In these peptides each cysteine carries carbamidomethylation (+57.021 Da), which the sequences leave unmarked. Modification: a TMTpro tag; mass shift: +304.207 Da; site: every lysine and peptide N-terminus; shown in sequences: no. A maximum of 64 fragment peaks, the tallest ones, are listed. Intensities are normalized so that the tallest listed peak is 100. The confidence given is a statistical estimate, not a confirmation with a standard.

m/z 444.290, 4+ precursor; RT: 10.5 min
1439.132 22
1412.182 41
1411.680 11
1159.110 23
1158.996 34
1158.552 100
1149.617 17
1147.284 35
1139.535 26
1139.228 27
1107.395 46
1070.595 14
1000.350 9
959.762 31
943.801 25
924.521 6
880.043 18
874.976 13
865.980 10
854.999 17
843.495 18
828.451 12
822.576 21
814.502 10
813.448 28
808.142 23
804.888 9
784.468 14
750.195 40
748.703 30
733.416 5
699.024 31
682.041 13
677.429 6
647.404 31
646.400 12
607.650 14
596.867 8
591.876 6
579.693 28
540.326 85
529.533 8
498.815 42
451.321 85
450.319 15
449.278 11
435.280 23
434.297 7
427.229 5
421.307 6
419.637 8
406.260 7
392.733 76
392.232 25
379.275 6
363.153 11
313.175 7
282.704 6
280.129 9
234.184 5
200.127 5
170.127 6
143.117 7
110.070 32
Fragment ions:
- y1 +K, 451.321
- y2++ +L, 282.704
- b1 +T, 406.260
- b3 +LQ, 647.404
- b4 +H, 784.468
- b4++, 392.733
- b5++ +I, 449.278
- b6++ +V, 498.815
- y1-NH3, 434.297
- b7-H2O++, 540.326
- b8-H2O++, 596.867
- immonium H, 110.070
Possible peptides:
- TLQHIVTLLK: 99%
PTMs: only the fixed ones
Elemental formula: C70[13C]14H146N16[15N]4O20
Explained intensity: 29%
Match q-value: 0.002
Protein: Conserved oligomeric Golgi complex subunit 7 (COG7, P83436)
Residues: 732-741
Species: Homo sapiens
Order not shown by the fragments: L2-Q3, T7-L8

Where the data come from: The sample originates from Homo sapiens. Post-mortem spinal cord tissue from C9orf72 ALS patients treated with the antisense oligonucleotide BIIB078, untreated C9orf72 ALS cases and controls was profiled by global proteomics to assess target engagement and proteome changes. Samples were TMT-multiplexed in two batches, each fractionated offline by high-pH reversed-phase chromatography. The sample: run type: fraction series; material: spinal cord tissue; extract: high-pH reversed-phase peptide fraction; fraction: 49. Cleaved with trypsin. The measurements used Orbitrap Astral as the mass spectrometer and HCD for fragmentation.